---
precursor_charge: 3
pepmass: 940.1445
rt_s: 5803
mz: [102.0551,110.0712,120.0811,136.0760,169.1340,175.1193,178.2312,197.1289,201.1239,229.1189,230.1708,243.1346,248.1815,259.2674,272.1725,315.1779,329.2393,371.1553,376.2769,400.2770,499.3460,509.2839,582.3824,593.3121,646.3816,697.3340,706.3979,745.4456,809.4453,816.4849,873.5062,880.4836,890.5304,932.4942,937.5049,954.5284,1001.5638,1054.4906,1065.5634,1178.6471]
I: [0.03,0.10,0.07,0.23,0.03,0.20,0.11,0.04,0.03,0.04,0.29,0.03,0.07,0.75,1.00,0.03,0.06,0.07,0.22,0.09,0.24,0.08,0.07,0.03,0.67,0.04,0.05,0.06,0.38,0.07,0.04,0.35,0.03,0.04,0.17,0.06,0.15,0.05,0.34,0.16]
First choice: (+229.16)-VAVM(+15.99)YAGQIVETGTVDEIFYDPR
Confidence: very strong
Competing matches: none close
Modifications: a TMT 6/10/11-plex tag on the N-terminus and oxidation on M4
Chemical formula: C124[13C]4H197N28[15N]O40S
Calculated monoisotopic mass: 2817.4098 Da
Explained intensity: 74%
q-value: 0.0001
Source protein: Oligopeptide transport ATP-binding protein OppD (oppD, P24136)
Observed mass: 2817.412 Da
Stretches of unproven order: V10-V15, D16-I18, F19-D21
Assignments:
- imm E, 102.0551
- imm F, 120.0811
- imm Y, 136.0760
- y1+, 175.1193
- internal-TV, 201.1239
- internal-VE, 229.1189
- cleaved tag, 230.1708
- internal-EI, 243.1346
- y2+, 272.1725
- b1+, 329.2393
- b2+, 400.2770
- b3+, 499.3460
- b4-CH4SO+, 582.3824
- b4+, 646.3816
- y5+, 697.3340
- b5-CH4SO+, 745.4456
- b5+, 809.4453
- b6-CH4SO+, 816.4849
- b7-CH4SO+, 873.5062
- b6+, 880.4836
- b7+, 937.5049
- b8-CH4SO+, 1001.5638
- y8+, 1054.4906
- b8+, 1065.5634
- b9+, 1178.6471

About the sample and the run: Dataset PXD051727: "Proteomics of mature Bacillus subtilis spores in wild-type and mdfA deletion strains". The analysed material came from Bacillus subtilis PY79. Conditions of this sample: strain: PY79; material: mature spores; extract: high pH reversed-phase peptide fraction; fraction: 3. The sample was digested using trypsin. The peptides were measured on Orbitrap Fusion.